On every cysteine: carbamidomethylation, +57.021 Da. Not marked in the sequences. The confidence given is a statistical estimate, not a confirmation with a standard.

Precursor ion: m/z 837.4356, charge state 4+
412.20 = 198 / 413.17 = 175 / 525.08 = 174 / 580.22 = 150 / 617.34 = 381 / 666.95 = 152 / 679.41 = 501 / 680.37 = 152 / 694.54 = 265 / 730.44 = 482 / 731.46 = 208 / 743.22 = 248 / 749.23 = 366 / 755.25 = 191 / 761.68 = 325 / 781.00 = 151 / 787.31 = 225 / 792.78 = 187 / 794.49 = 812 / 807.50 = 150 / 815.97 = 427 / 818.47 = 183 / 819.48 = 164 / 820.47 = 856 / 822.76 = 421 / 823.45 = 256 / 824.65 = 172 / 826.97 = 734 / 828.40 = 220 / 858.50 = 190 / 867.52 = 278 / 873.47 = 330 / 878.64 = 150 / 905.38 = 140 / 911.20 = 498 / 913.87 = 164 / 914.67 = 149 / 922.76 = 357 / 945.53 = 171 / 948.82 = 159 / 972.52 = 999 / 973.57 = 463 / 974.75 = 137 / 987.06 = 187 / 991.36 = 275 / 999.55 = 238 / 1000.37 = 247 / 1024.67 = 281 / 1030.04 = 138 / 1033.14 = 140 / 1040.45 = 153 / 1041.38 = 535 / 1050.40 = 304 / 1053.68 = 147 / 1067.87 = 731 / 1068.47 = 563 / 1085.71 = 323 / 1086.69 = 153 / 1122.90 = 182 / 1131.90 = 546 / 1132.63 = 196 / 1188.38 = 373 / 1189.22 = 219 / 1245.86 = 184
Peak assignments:
617.34,y5
730.44,y6 +L
858.50,y7 +Q
972.52,y8 +N
1085.71,y9 +I
911.20,y15^2
945.53,b8
828.40,b15^2
878.64,b16^2 +T
913.87,b17^2 +A
999.55,b18^2 +K[+43.0058]
1050.40,b19^2 +T
1131.90,b20^2 +Y
1188.38,b21^2 +I
873.47,b23^3 +NQ
1030.04,b27^3
1067.87,b28^3 +I
991.36,y26^3 or b18-17^2
731.46,y6+i
973.57,y8+i
1086.69,y9+i
Proposed peptides:
1. VYIHGFLDGRDVGPQTAK[+43.0058]TYINQLNDQIK - 85%
Modified residues: carbamylation on K18
Elemental formula: C149H232N42O46
Precursor error: +0.8 ppm
Explained intensity: 38%
Bonds covered: 14 of 28
Protein: 2,3-bisphosphoglycerate-independent phosphoglycerate mutase (gpmI, P39773)
Location: 144-172
Neutral mass: 3345.713 Da

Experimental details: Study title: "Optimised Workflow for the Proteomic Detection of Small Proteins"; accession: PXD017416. The sample material stems from Bacillus subtilis subsp. subtilis str. 168. Sample details: strain: 168 trp+; material: cells; extract: Lys-C digest; method: LTQ Orbitrap Elite, CID. The method of fragmentation was CID. MS2 resolution: low (0.5 m/z tolerance).